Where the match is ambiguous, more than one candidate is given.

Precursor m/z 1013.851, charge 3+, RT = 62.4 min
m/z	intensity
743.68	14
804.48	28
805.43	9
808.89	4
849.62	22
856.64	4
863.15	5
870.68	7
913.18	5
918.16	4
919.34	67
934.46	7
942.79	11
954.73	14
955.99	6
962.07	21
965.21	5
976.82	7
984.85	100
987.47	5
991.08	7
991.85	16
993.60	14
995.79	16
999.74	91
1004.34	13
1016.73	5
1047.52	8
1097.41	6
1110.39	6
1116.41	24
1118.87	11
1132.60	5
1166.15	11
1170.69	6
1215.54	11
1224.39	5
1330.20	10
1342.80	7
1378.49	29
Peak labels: y7 at 804.48, y9 +PD at 1016.73, y14^2 at 743.68, y16^2 +PD at 849.62, y18^2 +PL at 954.73, y20^2 +GE at 1047.52, y21^2 +H at 1116.41, y27^2 at 1378.49, y29^3 +GA at 962.07, b12 at 1132.60, b14 +PL at 1342.80, b23^2 at 1118.87, y8 or y27^3 at 919.34, y7 iso1 at 805.43
Peptide matches: {"[+43.0058]-LGAPAGTVVHGEPLPDFGGAHPDPNLVYAK": 0.30}
Measured neutral mass: 3038.531 Da

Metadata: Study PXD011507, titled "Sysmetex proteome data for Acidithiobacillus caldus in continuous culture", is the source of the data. The biological material was derived from Acidithiobacillus caldus. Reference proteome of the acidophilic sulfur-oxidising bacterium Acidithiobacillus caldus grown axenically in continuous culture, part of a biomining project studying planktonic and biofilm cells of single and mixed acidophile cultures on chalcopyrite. Experimental condition: strain: DSM 8584; genome: GCF_000175575.2; setting: axenic continuous culture, 38 °C; medium: Mackintosh basal salt medium with 5 mM potassium tetrathionate, pH 2.0. Digest: trypsin. Instrument = LTQ Orbitrap Elite; fragmentation = CID. Fragment m/z values are accurate only to about 0.5.